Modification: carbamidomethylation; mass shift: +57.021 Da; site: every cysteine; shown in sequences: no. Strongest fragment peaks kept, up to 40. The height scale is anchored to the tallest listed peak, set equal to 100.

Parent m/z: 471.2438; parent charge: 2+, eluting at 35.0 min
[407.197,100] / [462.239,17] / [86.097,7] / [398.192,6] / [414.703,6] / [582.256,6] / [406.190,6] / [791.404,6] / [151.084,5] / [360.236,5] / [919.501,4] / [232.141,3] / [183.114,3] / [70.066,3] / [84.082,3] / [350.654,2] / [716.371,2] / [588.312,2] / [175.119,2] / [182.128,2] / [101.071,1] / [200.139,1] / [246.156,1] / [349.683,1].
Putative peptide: unidentified

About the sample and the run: Source organism: Arabidopsis thaliana. The protease here was trypsin. Data acquired on Q Exactive.